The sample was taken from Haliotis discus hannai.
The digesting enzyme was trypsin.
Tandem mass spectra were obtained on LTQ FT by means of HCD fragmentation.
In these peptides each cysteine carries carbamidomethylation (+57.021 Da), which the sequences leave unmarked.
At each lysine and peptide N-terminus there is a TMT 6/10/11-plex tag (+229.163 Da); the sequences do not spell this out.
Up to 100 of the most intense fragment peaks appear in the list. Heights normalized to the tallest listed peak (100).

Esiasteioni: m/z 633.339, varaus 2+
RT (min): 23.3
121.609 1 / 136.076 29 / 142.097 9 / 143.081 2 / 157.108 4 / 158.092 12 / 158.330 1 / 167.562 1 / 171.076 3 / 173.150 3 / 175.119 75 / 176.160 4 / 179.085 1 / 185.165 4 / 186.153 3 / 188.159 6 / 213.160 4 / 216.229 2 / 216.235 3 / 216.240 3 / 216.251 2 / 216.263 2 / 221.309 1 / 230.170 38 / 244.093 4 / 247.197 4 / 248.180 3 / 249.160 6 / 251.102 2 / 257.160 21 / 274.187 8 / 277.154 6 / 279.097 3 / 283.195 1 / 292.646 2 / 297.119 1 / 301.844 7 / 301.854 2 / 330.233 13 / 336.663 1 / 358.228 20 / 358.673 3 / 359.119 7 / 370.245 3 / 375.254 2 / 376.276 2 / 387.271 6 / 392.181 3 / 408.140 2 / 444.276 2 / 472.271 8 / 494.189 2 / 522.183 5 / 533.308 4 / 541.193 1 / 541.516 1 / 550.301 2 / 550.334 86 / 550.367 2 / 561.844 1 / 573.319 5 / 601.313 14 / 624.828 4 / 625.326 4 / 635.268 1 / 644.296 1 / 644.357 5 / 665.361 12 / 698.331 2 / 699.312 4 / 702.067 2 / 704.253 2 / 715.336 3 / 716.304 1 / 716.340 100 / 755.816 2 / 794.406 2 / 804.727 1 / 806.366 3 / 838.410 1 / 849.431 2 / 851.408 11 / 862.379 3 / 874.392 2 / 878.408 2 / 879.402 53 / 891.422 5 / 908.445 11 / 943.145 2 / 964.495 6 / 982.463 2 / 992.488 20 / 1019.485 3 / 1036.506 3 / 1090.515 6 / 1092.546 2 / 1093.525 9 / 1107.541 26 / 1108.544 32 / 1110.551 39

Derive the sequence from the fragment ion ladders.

The neutral mass of the precursor (m/z 633.339, 2+) is 1264.663 Da.

y ions, from the C-terminus, starting at water plus a proton (19.018):
y1 175.119: +156.101 = R
y2 274.187: +99.068 = V
y3 387.271: +113.084 = L/I
y4 550.334: +163.063 = Y
y5 665.361: +115.027 = D
y6 794.406: +129.045 = E
y7 908.445: +114.039 = N
Going from the last y ion to the whole peptide (MH+): 357.23 = Q with the terminal +229.16

b ladder from the N-terminus, baseline proton = 1.007:
b1 358.228: +357.221 = Q with the terminal +229.16
b2 472.271: +114.043 = N
b3 601.313: +129.042 = E
b4 716.340: +115.027 = D
b5 879.402: +163.062 = Y
b6 992.488: +113.086 = L/I
From the last b ion up to MH+ less water: 255.17 = tentatively R + V, order unknown

The peptide matched here is QNEDYIVR; its mass is calculated as 1264.661 Da. The mass differences alone cannot distinguish L from I.

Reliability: 99%
What each peak is: imm. Y = 136.08 | y1-H2O = 157.11 | y1-NH3 = 158.09 | y1 = 175.12 | internal IV-CO = 185.17 | internal IV = 213.16 | cleaved tag = 230.17 | internal NE = 244.09 | internal YI-CO = 249.16 | internal DY-CO = 251.10 | y2-NH3 = 257.16 | y2 = 274.19 | internal YI = 277.15 | internal DY = 279.10 | a1 = 330.23 | b1 = 358.23 | internal NED = 359.12 | y3-NH3 = 370.25 | y3 = 387.27 | internal DYI = 392.18 | internal EDY = 408.14 | a2 = 444.28 | b2 = 472.27 | internal NEDY = 522.18 | y4-NH3 = 533.31 | y4 = 550.33 | a3 = 573.32 | b3 = 601.31 | parent-NH3 2+ = 624.83 | parent-NH3 2+ M+1 = 625.33 | y5 = 665.36 | b4-H2O = 698.33 | b4-NH3 = 699.31 | b4 = 716.34 | y6 = 794.41 | a5 = 851.41 | b5-NH3 = 862.38 | b5 = 879.40 | y7-NH3 = 891.42 | y7 = 908.45 | a6 = 964.50 | b6 = 992.49